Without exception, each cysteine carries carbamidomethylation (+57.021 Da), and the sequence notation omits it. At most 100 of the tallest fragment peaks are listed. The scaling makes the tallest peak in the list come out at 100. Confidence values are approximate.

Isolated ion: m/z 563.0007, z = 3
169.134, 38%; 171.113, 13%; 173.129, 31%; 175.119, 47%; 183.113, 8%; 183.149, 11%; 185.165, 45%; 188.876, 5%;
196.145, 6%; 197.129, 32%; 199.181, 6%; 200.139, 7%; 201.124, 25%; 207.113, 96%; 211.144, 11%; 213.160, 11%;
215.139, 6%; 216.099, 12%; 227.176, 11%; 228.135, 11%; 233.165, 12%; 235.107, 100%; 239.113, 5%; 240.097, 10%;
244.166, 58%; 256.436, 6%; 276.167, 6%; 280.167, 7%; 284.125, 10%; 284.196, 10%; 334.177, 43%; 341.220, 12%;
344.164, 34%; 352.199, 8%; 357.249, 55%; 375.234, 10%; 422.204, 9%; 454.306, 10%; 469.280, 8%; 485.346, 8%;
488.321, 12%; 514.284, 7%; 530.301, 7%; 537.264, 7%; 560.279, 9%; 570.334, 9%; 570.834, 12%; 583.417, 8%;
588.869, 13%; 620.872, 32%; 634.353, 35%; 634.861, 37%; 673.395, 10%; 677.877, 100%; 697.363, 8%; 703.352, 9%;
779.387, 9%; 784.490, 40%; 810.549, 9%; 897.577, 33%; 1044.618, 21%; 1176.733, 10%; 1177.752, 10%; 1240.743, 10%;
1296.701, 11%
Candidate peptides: {"YAVIPVM[Oxidation]LGIEKPIK": "99%"}
Theoretical neutral mass: 1685.9790 Da; Precursor mass error: +0.8 ppm; Matched intensity: 38%; Bond coverage: 8 of 14; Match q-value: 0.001; From protein: Cytochrome b5 heme-binding domain-containing protein (THAPSDRAFT_4774, B8C093); Protein positions: 47-61; Observed mass: 1685.980 Da; Order not fixed by the main ion series: Y1-A2, P5-V6, G9-E11, P13-K15
Annotated peaks: 235.11 b2+; 207.11 a2+; 357.25 y3+; 334.18 b3+; 784.49 y7+; 344.16 internal PVM[Oxidation]; 897.58 y8+; 620.87 y11++; 1044.62 y9+; 588.87 y11-CH4SO++; 1240.74 y11+; 1176.73 y11-CH4SO+; 284.20 internal AVI; 485.35 y4+

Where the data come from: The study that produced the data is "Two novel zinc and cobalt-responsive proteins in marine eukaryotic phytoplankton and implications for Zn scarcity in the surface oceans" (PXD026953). Sample conditions: organism: Thalassiosira pseudonana; strain: CCMP1335; material: whole cells; treatment: cobalt added (no zinc); time: log phase; medium: EDTA-buffered trace metal seawater medium. The peptides come from proteins digested with trypsin. Instrument for these spectra: Q Exactive.